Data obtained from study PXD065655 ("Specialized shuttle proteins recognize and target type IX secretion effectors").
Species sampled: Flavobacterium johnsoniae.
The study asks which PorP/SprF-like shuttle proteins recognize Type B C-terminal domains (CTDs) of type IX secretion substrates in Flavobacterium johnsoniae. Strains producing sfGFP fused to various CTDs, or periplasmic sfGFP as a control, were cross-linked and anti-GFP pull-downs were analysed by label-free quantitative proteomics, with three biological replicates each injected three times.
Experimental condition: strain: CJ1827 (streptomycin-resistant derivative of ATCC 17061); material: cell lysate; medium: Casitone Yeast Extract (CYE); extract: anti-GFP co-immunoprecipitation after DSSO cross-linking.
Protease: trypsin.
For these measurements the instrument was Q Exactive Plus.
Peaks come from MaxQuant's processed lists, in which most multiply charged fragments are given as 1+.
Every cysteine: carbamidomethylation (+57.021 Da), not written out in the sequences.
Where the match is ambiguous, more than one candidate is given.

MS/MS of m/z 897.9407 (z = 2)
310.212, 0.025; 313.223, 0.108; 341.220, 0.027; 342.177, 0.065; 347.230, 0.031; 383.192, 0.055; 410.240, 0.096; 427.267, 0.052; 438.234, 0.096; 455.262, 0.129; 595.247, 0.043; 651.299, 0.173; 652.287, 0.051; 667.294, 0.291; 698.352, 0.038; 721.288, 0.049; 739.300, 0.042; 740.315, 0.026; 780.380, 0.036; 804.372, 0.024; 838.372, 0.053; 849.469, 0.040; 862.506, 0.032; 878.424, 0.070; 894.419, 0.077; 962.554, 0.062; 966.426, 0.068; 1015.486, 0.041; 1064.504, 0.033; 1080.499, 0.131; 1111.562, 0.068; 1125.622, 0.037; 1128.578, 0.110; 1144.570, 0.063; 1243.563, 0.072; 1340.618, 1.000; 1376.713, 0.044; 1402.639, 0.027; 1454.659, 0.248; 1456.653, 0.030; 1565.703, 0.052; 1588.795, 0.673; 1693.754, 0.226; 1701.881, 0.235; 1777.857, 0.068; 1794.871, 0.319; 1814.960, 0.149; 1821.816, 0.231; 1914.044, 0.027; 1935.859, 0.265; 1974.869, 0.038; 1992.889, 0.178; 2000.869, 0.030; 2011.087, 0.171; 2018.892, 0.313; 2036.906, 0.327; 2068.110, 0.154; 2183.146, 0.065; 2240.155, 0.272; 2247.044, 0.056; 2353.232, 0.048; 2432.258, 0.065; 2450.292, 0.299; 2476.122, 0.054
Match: LGGLNPYWNIP[Oxidation]DEYK
Confidence in the match: 70%
Other contenders: none of these [30%]
Precursor neutral mass: 1793.867 Da
Assignments:
y5: 667.294
y6: 780.380
y7: 894.419
y8: 1080.499
y9: 1243.563
y10: 1340.618
y11: 1454.659
b4: 341.220
b5: 455.262
b10: 1128.578
y13-NH3++: 804.372
b5-NH3: 438.234
b7-NH3: 698.352
b10-NH3: 1111.562
a4: 313.223
a5: 427.267
prec: 1794.871
int(GGLN): 342.177